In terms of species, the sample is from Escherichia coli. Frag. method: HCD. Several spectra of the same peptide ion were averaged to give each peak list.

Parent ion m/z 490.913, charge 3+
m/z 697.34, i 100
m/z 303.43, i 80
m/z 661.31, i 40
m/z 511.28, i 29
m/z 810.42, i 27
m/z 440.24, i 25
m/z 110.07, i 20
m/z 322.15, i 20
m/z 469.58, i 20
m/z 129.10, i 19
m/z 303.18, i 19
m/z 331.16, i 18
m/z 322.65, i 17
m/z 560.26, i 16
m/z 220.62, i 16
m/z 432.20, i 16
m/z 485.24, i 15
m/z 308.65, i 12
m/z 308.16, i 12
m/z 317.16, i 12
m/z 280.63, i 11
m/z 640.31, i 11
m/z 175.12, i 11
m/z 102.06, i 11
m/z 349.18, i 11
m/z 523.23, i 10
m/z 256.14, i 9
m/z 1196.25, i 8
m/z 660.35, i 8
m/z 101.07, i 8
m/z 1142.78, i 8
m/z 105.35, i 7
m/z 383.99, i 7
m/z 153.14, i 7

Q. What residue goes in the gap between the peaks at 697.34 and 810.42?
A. The gap is 113.08, which matches leucine or isoleucine (L/I), residue mass 113.08.

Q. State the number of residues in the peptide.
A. 12 residues in total.

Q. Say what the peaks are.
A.
y(1): 175.12
y(2): 303.18
y(3): 440.24
y(3)^2+: 220.62
y(4): 511.28
y(4)^2+: 256.14
y(5): 640.31
y(6): 697.34
y(6)^2+: 349.18
y(7): 810.42
b(3): 432.20
b(4): 560.26
b(4)^2+: 280.63
b(5): 661.31
b(5)^2+: 331.16
b(5)-H2O^2+: 322.15
b(5)-NH3^2+: 322.65
parent-CH4SO^3+: 469.58
parent-NH3^3+: 485.24
imm(Q): 101.07
imm(E): 102.06
imm(H): 110.07

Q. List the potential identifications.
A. RQM(+15.99)QTLGEAHQR
Confidence: 99%

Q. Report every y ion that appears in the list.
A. y1, y2, y3, y4, y5, y6 and y7.

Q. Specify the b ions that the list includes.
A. b3, b4 and b5.

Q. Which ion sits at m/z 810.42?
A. It is y(7) at m/z 810.42: the last 7 residues (LGEAHQR), charge 1+.

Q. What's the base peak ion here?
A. Peak at m/z 697.34, assigned y(6): the last 6 residues (GEAHQR), charge 1+.